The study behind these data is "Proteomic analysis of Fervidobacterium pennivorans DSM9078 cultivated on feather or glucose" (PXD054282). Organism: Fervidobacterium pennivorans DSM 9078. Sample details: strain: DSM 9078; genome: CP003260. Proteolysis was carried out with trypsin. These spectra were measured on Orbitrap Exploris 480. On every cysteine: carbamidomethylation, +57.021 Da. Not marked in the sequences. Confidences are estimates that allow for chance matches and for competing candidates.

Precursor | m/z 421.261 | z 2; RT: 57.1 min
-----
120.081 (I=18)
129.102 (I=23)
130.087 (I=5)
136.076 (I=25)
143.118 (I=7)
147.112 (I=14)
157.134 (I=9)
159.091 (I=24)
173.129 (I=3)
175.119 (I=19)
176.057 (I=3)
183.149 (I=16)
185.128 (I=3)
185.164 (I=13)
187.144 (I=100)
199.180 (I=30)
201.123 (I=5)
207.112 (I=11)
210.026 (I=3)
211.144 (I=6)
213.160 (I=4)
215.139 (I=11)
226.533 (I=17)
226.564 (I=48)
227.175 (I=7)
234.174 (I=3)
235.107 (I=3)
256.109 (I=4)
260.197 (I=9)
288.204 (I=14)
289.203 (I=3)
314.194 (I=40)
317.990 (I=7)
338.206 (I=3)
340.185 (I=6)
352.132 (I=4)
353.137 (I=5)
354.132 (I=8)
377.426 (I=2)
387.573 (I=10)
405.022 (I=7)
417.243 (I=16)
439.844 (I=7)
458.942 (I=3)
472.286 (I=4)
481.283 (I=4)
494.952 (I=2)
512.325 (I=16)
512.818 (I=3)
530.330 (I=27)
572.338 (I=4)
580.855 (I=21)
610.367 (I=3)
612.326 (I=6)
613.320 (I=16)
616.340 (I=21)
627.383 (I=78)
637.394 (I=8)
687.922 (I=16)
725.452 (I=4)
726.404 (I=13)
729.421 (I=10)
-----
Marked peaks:
175.12  y1
187.14  a2
215.14  b2
288.20  y2
314.19  y5²⁺
340.19  internal IPE
417.24  y3
627.38  y5
Best hit: TLIPEIR
ID confidence: unlikely, 30%
Not ruled out: TLPLELR [unlikely, 25%]
More than one peptide fits the precursor and some of the fragments.
Precursor neutral mass: 840.507 Da